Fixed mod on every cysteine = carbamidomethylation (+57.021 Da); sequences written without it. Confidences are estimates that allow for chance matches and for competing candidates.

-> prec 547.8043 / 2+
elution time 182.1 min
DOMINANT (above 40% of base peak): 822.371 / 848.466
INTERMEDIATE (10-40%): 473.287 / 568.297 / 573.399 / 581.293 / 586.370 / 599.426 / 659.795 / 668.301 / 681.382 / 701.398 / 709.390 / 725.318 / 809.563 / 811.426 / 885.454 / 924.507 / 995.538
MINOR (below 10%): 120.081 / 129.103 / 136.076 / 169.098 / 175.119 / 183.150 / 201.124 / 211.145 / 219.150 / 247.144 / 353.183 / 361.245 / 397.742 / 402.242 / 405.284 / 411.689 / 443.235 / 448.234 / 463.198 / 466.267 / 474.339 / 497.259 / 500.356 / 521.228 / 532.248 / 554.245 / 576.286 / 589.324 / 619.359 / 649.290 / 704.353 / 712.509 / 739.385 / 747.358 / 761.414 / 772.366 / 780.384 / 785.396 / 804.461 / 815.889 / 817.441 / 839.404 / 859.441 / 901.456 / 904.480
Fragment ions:
y1 +R 175.119
y4 +IGG 402.242
y5 +A 473.287
y6 +I 586.370
y7 +D 701.398
y8 +F 848.466
y9 +F 995.538
b2 +VF 247.144
a2 219.150
immonium F 120.081
First choice: VFFDIAIGGR (confident)
PTMs: none | Calculated mass: 1093.5920 Da | Bonds covered: 7 of 9 | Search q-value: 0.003 | Precursor neutral mass: 1093.594 Da | Order not shown by the fragments: I7-G9

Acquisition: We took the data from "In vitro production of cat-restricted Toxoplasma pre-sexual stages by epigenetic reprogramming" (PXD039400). The study covers Homo sapiens and Toxoplasma gondii RH. The sample: strain: RH AP2XII-1 mAID / AP2XI-2 mAID; material: infected human foreskin fibroblast cells; genotype: AP2XII-1 and AP2XI-2 conditional double knockdown (auxin-inducible degron); treatment: indole-3-acetic acid (AP2 depletion); time: 48 h; medium: DMEM with 10% fetal bovine serum. Proteins were subjected to digestion with trypsin. The spectra were recorded on Q Exactive HF.